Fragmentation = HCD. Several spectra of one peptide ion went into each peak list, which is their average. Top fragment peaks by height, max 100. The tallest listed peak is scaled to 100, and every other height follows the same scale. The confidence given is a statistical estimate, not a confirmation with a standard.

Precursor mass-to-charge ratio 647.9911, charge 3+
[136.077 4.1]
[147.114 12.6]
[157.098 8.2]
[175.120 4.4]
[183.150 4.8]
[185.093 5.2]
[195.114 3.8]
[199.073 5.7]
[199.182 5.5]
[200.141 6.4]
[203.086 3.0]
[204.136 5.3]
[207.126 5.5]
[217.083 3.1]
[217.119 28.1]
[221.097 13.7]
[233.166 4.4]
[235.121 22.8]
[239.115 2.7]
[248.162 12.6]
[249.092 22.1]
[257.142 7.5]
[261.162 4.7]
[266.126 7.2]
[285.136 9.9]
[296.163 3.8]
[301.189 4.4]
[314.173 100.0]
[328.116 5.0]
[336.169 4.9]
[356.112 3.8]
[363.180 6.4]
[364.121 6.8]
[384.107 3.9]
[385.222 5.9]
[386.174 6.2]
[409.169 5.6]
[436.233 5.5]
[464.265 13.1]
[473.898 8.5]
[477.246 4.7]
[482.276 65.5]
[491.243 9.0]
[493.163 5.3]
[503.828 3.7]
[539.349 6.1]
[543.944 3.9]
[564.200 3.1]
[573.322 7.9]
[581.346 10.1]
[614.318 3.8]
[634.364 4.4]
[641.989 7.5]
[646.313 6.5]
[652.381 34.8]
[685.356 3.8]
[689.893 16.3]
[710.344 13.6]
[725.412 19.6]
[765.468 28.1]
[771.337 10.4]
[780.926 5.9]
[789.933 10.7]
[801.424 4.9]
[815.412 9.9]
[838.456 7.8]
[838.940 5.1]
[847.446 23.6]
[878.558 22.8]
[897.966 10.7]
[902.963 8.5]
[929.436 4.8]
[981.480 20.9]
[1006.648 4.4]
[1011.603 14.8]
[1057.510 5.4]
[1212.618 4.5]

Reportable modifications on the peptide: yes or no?
Yes. Modification(s): oxidation on M1.

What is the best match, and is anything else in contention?
  M[Oxidation]TDEAGEDAKLIAVPHTK, almost certain

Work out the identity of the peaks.
147.114 -> y1, 248.162 -> y2, 385.222 -> y3, 482.276 -> y4, 581.346 -> y5, 652.381 -> y6, 765.468 -> y7, 878.558 -> y8, 1006.648 -> y9, 503.828 -> y9^2, 539.349 -> y10^2, 689.893 -> y13^2, 725.412 -> y14^2, 789.933 -> y15^2, 847.446 -> y16^2, 897.966 -> y17^2, 249.092 -> b2, 364.121 -> b3, 493.163 -> b4, 564.200 -> b5, 464.265 -> y4-H2O, 780.926 -> y15-H2O^2, 838.940 -> y16-NH3^2, 185.093 -> b2-CH4SO, 221.097 -> a2, 641.989 -> precursor-H2O^3, 199.073 -> internal TD-H2O, 200.141 -> internal AK, 207.126 -> internal PH-CO, 217.083 -> internal TD, 235.121 -> internal PH, 239.115 -> internal HT, 336.169 -> internal PHT

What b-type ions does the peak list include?
b2, b3, b4 and b5.

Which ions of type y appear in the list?
y1, y2, y3, y4, y5, y6, y7, y8, y9, y10, y13, y14, y15, y16 and y17.

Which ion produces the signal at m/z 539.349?
Ion y10^2 is the peak at m/z 539.349: the last 10 residues (AKLIAVPHTK), charge 2+.